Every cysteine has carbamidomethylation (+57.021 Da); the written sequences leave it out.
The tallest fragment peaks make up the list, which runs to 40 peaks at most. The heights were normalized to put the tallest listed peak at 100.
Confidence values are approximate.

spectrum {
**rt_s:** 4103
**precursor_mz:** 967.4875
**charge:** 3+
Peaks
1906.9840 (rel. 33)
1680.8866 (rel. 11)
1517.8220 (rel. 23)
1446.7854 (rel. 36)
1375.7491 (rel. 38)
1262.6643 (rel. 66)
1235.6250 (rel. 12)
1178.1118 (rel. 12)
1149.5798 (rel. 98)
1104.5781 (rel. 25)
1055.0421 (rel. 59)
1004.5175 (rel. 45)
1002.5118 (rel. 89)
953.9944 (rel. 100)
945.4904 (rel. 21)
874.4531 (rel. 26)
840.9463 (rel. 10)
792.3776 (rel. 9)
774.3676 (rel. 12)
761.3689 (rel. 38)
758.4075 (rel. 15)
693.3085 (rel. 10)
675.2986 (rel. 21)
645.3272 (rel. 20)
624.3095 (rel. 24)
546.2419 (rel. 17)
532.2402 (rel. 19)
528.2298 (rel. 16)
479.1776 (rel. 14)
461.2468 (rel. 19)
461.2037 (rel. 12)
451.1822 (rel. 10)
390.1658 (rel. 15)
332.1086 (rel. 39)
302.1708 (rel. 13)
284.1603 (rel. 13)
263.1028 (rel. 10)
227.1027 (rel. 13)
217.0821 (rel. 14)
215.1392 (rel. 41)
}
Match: TLSEDFVTTPEYAALLFGALHYSQAR, probability 99%
Explained intensity: 98%; Cleavages seen: 20 of 25; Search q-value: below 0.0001; Protein match: PRTRC system protein D (PHG330, Q7WX12); Protein positions: 83-108; Protein's organism: Cupriavidus necator; Order taken from the database: T1-L2, P10-E11, S23-R26
Peaks accounted for:
215.1392 b2
217.0821 int(SE)
227.1027 int(PE)
263.1028 int(DF)
284.1603 b3-18
302.1708 b3
332.1086 int(SED)
390.1658 int(PEY)
461.2037 int(PEYA)
461.2468 y4
479.1776 int(SEDF)
528.2298 b5-18
532.2402 int(PEYAA)
546.2419 b5
624.3095 y5
645.3272 int(PEYAAL)
675.2986 b6-18
693.3085 b6
761.3689 y6
774.3676 b7-18
792.3776 b7
840.9463 y15(2+)
874.4531 y7
945.4904 y8
953.9944 y17(2+)
1002.5118 y9
1004.5175 y18(2+)
1055.0421 y19(2+)
1104.5781 y20(2+)
1149.5798 y10
1178.1118 y21(2+)
1235.6250 y22(2+)
1262.6643 y11
1375.7491 y12
1446.7854 y13
1517.8220 y14
1680.8866 y15
1906.9840 y17

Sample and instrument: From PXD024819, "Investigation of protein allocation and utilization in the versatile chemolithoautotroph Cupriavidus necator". In terms of species, the sample is from Cupriavidus necator H16. Experimental condition: strain: H16 (DSM 428); genome: GCA_000009285.2; material: whole cells; setting: chemostat steady state; medium: minimal medium, ammonium limitation (fructose carbon source); dilution rate: 0.25 per hour. The proteins underwent trypsin digestion. Mass spectrometer Q Exactive HF, fragmentation HCD.